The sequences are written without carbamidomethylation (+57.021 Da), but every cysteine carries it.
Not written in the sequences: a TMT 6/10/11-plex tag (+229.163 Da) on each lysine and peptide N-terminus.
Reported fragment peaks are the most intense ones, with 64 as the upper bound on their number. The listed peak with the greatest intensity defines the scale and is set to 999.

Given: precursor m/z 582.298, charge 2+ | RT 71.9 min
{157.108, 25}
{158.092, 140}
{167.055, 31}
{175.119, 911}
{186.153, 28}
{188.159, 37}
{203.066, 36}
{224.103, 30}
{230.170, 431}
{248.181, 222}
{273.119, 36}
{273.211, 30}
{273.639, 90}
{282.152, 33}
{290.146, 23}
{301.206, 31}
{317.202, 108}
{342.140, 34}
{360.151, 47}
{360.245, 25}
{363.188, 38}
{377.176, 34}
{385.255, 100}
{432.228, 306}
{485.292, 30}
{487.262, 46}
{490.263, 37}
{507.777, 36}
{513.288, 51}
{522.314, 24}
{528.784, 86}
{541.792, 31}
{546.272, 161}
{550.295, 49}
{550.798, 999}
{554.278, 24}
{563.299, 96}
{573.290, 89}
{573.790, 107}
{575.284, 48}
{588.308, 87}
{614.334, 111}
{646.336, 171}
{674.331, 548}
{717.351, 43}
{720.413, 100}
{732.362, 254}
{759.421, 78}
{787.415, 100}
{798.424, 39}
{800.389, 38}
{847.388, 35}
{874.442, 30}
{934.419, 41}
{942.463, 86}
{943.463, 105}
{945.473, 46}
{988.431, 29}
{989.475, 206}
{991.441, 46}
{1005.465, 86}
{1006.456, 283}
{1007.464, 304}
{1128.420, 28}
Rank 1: SDNQISDR (99%)
PTMs: only the fixed ones
Elemental formula: C43[13C]4H79N14[15N]O19
Monoisotopic mass: 1162.5781 Da
From protein: Cytospin-A (SPECC1L, Q69YQ0)
Protein positions: 171-178
Species: Homo sapiens
Neutral mass: 1162.581 Da
Explained peaks:
| m/z | ion |
|---|---|
| 175.119 | y1 |
| 674.331 | b4 |
| 230.170 | cleaved tag |
| 432.228 | b2 |
| 732.362 | y6 |
| 989.475 | b7 |
| 646.336 | a4 |
| 546.272 | b3 |
| 158.092 | y1-NH3 |
| 317.202 | b1 |
| 573.790 | prec-NH3++ |
| 787.415 | b5 |
| 573.290 | prec-H2O++ |
| 759.421 | a5 |
| 360.151 | y3-NH3 |
| 490.263 | y4 |
| 273.119 | y2-NH3 |
| 203.066 | int(SD) |
| 847.388 | y7 |
| 377.176 | y3 |
| 874.442 | b6 |
| 157.108 | y1-H2O |
| 290.146 | y2 |

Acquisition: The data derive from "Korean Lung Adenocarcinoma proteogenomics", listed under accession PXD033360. The material is from Homo sapiens. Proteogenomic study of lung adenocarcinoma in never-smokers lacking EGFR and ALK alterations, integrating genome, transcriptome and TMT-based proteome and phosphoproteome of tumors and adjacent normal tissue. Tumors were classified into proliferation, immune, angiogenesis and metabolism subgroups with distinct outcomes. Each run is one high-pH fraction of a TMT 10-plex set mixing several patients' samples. Sample conditions: material: lung tissue; clinical group: never-smoker lung adenocarcinoma without EGFR or ALK alteration; extract: tryptic peptides, high-pH reversed-phase fraction, global proteome; fraction: 1. Enzymatic digestion was performed using trypsin. Instrument and fragmentation method: Q Exactive, HCD.